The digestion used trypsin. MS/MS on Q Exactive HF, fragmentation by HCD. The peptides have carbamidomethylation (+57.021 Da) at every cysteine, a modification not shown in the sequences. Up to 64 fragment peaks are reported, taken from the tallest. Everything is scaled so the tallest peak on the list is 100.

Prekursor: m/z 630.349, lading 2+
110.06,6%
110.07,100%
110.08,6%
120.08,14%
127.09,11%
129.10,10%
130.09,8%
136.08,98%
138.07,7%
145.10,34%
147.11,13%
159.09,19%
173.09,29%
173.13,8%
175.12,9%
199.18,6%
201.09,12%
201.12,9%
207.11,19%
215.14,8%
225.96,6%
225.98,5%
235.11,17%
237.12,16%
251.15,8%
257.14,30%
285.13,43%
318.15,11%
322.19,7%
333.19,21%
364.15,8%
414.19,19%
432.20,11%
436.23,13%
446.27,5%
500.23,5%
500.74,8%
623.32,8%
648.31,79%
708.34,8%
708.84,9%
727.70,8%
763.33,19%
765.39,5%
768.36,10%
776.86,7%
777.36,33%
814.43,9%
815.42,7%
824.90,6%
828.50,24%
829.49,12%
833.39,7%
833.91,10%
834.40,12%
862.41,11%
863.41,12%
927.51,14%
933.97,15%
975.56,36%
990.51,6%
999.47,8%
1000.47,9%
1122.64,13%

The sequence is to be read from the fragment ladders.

The uncharged mass of the precursor at m/z 630.349 (2+) is 1258.683 Da.

y series from the C-terminal end, starting value H2O + H+ (19.018):
y1 147.11: +128.09 = K
y2 333.19: +186.08 = W
y3 446.27: +113.08 = L/I
y? 828.50: +382.23 = an unread stretch
y? 975.56: +147.06 = F
y? 1122.64: +147.08 = F
What remains between the final y ion and the whole peptide (MH+)? 137.05 = H

b-ion ladder, read starting at the N-terminus, from a single proton (1.007):
b2 285.13: +284.12 = a gap consistent with F + H
b3 432.20: +147.07 = F
b? 814.43: +382.23 = an unread stretch
b? 927.51: +113.08 = L/I
Subtracting water and the last b ion from MH+: 314.17 = a gap consistent with K + W

Result: HFF(382.23 Da)LWK, incomplete where a mass is shown. L = Leu or Ile.

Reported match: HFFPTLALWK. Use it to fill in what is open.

- PTLA: calculated 382.222, observed 382.23
Its calculated mass is 1258.686 Da, and the precursor gives 1258.683.

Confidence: 0.99
Ions assigned: 110.07 is immonium H, 120.08 is immonium F, 129.10 is y1-H2O, 130.09 is y1-NH3, 147.11 is y1, 159.09 is immonium W, 257.14 is a2, 285.13 is b2, 333.19 is y2, 414.19 is b3-H2O, 432.20 is b3, 446.27 is y3, 814.43 is b7, 828.50 is y7, 927.51 is b8, 975.56 is y8, 1122.64 is y9